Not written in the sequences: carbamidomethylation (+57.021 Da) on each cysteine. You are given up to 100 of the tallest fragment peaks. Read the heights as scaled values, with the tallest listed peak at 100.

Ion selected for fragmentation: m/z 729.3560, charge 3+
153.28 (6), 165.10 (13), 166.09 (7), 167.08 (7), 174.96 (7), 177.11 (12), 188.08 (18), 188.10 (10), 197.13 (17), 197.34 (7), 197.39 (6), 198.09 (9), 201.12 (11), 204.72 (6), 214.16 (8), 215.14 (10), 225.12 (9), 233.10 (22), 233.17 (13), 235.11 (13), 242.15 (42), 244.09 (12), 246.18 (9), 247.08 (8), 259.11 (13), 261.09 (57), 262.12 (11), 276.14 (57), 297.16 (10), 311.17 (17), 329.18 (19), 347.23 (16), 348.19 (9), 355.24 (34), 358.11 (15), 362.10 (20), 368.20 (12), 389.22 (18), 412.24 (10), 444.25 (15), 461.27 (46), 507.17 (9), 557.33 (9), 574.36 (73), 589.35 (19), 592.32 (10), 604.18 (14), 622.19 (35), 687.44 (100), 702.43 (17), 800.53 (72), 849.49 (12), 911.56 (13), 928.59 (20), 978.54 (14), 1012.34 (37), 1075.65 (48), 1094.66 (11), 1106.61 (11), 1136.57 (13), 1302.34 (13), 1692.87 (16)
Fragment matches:
246.18 → y2 +VK
347.23 → y3 +T
461.27 → y4 +N
574.36 → y5 +L
687.44 → y6 +L
800.53 → y7 +I
928.59 → y8 +Q
1075.65 → y9 +F
261.09 → b2 +ME
622.19 → b5 +MDD
1012.34 → b8 +FNE
444.25 → y4-NH3
557.33 → y5-NH3
911.56 → y8-NH3
604.18 → b5-H2O
233.10 → a2
201.12 → TV internal
244.09 → NE internal
247.08 → MD internal
262.12 → FN internal
276.14 → FQ internal
311.17 → LNT-H2O internal
329.18 → LNT internal
362.10 → MDD internal
389.22 → FQI internal
What it could be:
- MEMDDFNEVFQILLNTVK 0.99
Modified residues: none; Monoisotopic mass: 2185.0435 Da; Error: +1.2 ppm; Explained intensity: 62%; Bonds covered: 11 of 17; Protein match: Protein diaphanous homolog 1 (DIAPH1, O60610); Location: 385-402; Neutral mass: 2185.046 Da

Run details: The sample comes from Homo sapiens. Cell lysates digested; peptides fractionated (HLB fractions), phosphopeptides enriched by IMAC (fractions 1, 2-3) or TiO2 (elutions 1, 2); non-enriched peptides also analysed; LC-MS/MS on Q Exactive, duplicate injections. Sample details: material: cultured colon cancer cells; method: Q Exactive LC-MS/MS. Digestion of the proteins employed trypsin. Fragmentation mode: HCD.